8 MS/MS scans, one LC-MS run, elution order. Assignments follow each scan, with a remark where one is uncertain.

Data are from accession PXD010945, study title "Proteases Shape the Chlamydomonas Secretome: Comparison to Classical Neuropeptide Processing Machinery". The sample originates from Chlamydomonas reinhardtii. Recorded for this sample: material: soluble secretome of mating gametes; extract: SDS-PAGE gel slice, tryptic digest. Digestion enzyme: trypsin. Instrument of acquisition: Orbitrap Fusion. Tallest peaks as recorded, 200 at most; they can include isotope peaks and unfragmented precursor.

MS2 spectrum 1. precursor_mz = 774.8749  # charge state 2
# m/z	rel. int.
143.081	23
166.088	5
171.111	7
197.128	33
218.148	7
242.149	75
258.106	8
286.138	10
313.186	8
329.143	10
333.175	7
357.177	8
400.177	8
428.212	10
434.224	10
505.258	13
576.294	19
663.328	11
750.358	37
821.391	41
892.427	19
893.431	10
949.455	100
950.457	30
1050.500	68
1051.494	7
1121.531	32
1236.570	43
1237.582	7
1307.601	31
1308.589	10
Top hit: AAVADATGAASSAATDAK
Assignment confidence: high, 99%
Precursor error: -4.8 ppm
Matched intensity: 91%
Assignments: 143.081 [b2] | 171.111 [int(AV)] | 218.148 [y2] | 242.149 [b3] | 258.106 [int(ADA)] | 286.138 [int(VAD)] | 313.186 [b4] | 333.175 [y3] | 357.177 [int(AVAD)] | 428.212 [b5] | 434.224 [y4] | 505.258 [y5] | 576.294 [y6] | 663.328 [y7] | 750.358 [y8] | 821.391 [y9] | 892.427 [y10] | 893.431 [y10 iso1] | 949.455 [y11] | 950.457 [y11 iso1] | 1050.500 [y12] | 1051.494 [y12 iso1] | 1121.531 [y13] | 1236.570 [y14] | 1237.582 [y14 iso1] | 1307.601 [y15]

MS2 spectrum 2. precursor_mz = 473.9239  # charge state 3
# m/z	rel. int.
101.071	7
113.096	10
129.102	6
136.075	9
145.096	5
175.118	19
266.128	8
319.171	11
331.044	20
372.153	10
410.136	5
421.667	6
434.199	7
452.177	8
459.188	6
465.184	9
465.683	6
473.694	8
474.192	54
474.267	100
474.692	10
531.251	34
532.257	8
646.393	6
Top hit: KVFATVATAPDGSR
Assignment confidence: fairly high, 90%
Precursor error: -1.3 ppm
Matched intensity: 25%
Assignments: 175.118 [y1] | 266.128 [y5^2+] | 319.171 [y3] | 434.199 [y4] | 531.251 [y5] | 532.257 [y5 iso1] | 646.393 [b6]

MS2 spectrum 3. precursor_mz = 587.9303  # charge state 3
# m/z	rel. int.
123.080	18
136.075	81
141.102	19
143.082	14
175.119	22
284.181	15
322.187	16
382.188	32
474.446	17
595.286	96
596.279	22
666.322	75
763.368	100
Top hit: NTM[+15.9949]SLGYTDPASGEFR
Assignment confidence: fairly high, 90%
Precursor error: +0.9 ppm
Matched intensity: 80%
Assignments: 136.075 [imm(Y)] | 175.119 [y1] | 322.187 [y2] | 382.188 [y7^2+] | 595.286 [y5] | 666.322 [y6] | 763.368 [y7]

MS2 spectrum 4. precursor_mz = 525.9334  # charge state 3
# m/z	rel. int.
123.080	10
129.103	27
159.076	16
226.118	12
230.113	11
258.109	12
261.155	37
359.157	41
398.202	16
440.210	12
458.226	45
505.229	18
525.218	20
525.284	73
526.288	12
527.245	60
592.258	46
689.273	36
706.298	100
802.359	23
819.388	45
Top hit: TGAEVISVLNSDENK
Assignment confidence: high, 99%
Precursor error: -0.3 ppm
Matched intensity: 70%
Assignments: 129.103 [y1-H2O] | 159.076 [b2] | 230.113 [b3] | 258.109 [int(GAE)] | 261.155 [y2] | 359.157 [b4] | 440.210 [b5-H2O] | 458.226 [b5] | 505.229 [y4] | 592.258 [y5] | 689.273 [y6-NH3] | 706.298 [y6] | 802.359 [y7-NH3] | 819.388 [y7]

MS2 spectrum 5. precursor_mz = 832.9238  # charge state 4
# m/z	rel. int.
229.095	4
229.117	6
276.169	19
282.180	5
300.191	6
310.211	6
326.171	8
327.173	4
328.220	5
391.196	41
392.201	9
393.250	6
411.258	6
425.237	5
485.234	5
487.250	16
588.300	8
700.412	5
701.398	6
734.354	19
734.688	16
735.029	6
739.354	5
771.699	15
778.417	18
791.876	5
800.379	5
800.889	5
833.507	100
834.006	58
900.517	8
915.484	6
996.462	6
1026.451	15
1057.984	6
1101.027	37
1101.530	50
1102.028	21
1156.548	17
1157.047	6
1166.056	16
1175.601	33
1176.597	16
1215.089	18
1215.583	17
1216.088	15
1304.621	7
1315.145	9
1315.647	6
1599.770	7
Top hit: FKDPIVTVVEPINNYHSAEPYHQQYLAR
Assignment confidence: fairly high, 90%
Precursor error: -0.5 ppm
Matched intensity: 65%
Assignments: 229.095 [int(NN)] | 229.117 [int(VE)] | 276.169 [b2] | 282.180 [int(VTV-H2O)] | 300.191 [int(VTV)] | 310.211 [int(PIV)] | 326.171 [int(DPI)] | 391.196 [b3] | 392.201 [b3 iso1] | 411.258 [int(PIVT)] | 425.237 [int(DPIV)] | 588.300 [y9^2+] | 700.412 [b6] | 734.354 [y18^3+] | 734.688 [y18^3+ iso1] | 735.029 [y18^3+ iso2] | 739.354 [int(PINNYH)] | 778.417 [y6] | 791.876 [y13-NH3^2+] | 800.379 [y13^2+] | 900.517 [b8] | 915.484 [y7] | 1101.027 [y18^2+] | 1101.530 [y18^2+ iso1] | 1102.028 [y18^2+ iso2] | 1156.548 [y19-H2O^2+] | 1157.047 [y19-H2O^2+ iso1] | 1175.601 [y9] | 1176.597 [y9 iso1] | 1215.089 [y20^2+] | 1215.583 [y20^2+ iso1] | 1216.088 [y20^2+ iso2] | 1304.621 [y10] | 1315.145 [y22^2+] | 1315.647 [y22^2+ iso1] | 1599.770 [y13]

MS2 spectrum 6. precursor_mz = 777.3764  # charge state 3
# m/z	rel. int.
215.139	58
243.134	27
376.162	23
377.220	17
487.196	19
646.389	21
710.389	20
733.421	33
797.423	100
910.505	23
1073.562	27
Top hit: ELYYTTPGM[+15.9949]GQYISGVIM[+15.9949]FK
Assignment confidence: fairly high, 90%
Precursor error: +2.7 ppm
Matched intensity: 94%
Assignments: 215.139 [a2] | 243.134 [b2] | 377.220 [y3-CH4SO] | 487.196 [int(PGM[+15.9949]GQ)] | 646.389 [y6-CH4SO] | 710.389 [y6] | 733.421 [y7-CH4SO] | 797.423 [y7] | 910.505 [y8] | 1073.562 [y9]

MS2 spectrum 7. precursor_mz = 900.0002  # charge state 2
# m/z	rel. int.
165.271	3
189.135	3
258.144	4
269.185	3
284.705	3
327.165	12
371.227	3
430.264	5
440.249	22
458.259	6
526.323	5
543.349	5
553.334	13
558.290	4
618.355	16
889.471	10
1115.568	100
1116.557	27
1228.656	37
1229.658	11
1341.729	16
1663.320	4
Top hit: SLSGLILPEGVDASTLAR
Assignment confidence: fairly high, 90%
Precursor error: +1.2 ppm
Matched intensity: 83%
Assignments: 258.144 [int(LSG)] | 327.165 [b4-H2O] | 371.227 [int(LSGL)] | 430.264 [a5] | 440.249 [b5-H2O] | 458.259 [b5] | 553.334 [b6-H2O] | 558.290 [y11^2+] | 618.355 [y6] | 889.471 [y9] | 1115.568 [y11] | 1228.656 [y12] | 1229.658 [y12 iso1] | 1341.729 [y13]

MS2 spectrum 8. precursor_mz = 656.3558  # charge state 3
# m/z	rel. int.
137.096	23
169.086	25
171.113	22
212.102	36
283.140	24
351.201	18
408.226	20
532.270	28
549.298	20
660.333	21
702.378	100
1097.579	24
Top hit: LANFDVPLPNALGIGNDVK
Assignment confidence: low, 60%
Assignments: 171.113 [int(LG)] | 212.102 [int(PN)] | 283.140 [int(PNA)] | 532.270 [y5] | 549.298 [y11^2+] | 660.333 [b6] | 702.378 [y7] | 1097.579 [y11]